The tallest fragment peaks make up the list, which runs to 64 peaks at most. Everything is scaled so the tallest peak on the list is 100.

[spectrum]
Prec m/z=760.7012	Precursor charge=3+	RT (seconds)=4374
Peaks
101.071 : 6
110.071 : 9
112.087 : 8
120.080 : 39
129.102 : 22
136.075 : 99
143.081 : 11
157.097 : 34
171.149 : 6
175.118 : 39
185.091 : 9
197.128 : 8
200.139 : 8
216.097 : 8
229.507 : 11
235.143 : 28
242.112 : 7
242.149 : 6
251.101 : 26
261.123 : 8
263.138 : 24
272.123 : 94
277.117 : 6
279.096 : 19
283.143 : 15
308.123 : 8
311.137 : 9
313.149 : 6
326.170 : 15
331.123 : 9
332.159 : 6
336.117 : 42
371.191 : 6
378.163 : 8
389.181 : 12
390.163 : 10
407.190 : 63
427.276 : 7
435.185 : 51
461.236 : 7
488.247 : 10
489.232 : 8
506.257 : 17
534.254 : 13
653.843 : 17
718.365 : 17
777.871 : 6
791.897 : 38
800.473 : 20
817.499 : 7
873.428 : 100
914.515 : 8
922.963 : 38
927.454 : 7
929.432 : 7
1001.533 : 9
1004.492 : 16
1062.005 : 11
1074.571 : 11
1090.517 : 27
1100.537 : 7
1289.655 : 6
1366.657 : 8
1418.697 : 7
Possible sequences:
1. VGDYVYFENSSSNPYLIRR picked at isotope +1 - fairly confident
Monoisotopic mass: 2278.1018 Da | Explained intensity: 82% | Backbone bonds with an ion: 10 of 18 | Precursor neutral mass: 2279.082 Da (M+1 peak) | Order taken from the database: N9-N13, P14-R18
What each peak is: 112.087 = imm R-NH3; 120.080 = imm F; 129.102 = a2; 136.075 = imm Y; 157.097 = b2; 175.118 = y1; 235.143 = internal YV-CO; 251.101 = internal DY-CO; 261.123 = internal PY; 263.138 = internal YV; 272.123 = b3; 277.117 = internal FE; 279.096 = internal DY; 283.143 = internal YF-CO; 311.137 = internal YF; 331.123 = internal ENS; 336.117 = internal GDY; 378.163 = internal DYV; 407.190 = a4; 427.276 = y3-NH3; 435.185 = b4; 488.247 = internal NPYL; 506.257 = a5; 534.254 = b5; 653.843 = y11^2; 718.365 = y12^2; 791.897 = y13^2; 800.473 = y6-NH3; 817.499 = y6; 873.428 = y14^2; 914.515 = y7-NH3; 922.963 = y15^2; 1004.492 = y16^2; 1062.005 = y17^2; 1090.517 = y18^2; 1289.655 = y11-NH3; 1418.697 = y12-NH3

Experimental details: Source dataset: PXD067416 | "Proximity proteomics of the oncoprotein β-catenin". Sample: Homo sapiens. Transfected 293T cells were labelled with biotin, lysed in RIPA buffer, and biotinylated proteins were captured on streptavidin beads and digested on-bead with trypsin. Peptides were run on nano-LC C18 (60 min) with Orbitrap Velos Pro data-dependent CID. Experimental condition: strain: HEK293T; material: cells, streptavidin pull-down of biotinylated proteins; treatment: biotin; dose: 500 µM biotin; time: 3 h biotin labelling; medium: DMEM with 10% fetal bovine serum. Digestion was done with trypsin. Fragmentation by HCD; spectra measured on LTQ Orbitrap Velos.